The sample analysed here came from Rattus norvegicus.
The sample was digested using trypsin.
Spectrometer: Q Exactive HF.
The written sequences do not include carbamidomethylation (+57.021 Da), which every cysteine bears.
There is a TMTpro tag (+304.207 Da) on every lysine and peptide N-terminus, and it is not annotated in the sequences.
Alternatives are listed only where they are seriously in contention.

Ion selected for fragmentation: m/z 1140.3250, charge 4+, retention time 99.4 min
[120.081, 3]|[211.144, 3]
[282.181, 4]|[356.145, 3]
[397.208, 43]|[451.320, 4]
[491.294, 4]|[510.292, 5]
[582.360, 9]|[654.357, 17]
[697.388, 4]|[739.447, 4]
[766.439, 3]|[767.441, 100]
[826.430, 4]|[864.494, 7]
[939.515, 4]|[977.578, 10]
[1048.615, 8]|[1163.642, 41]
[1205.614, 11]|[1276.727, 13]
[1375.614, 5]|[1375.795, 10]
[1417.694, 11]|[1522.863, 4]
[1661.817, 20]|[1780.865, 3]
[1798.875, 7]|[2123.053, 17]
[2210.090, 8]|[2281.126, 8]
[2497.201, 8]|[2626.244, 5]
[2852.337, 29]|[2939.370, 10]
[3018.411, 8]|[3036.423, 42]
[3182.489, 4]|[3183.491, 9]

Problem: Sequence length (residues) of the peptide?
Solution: Its length is 34 residues.

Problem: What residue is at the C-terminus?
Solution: It is lysine (K).

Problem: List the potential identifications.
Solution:
  WYIPLADLVFPSPEESEASPQVHPFPDHELEDMK (prob. 0.99)

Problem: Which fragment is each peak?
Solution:
120.081 F immonium
211.144 int. IP
282.181 int. PLA
356.145 int. PEE
397.208 int. PLAD
451.320 y1
491.294 b1
510.292 int. PLADL
582.360 y2
654.357 b2
697.388 y3
739.447 a3
767.441 b3
826.430 y4
864.494 b4
939.515 y5
977.578 b5
1048.615 b6
1163.642 b7
1205.614 y7
1276.727 b8
1375.795 b9
1417.694 y9
1522.863 b10
1661.817 y11
1780.865 y12-H2O
1798.875 y12
2123.053 y15
2210.090 y16
2281.126 y17
2497.201 y19
2626.244 y20
2852.337 y22
2939.370 y23
3018.411 y24-H2O
3036.423 y24
3183.491 y25

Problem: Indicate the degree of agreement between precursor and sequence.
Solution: Theoretical m/z 1140.3248; mass error +0.2 ppm.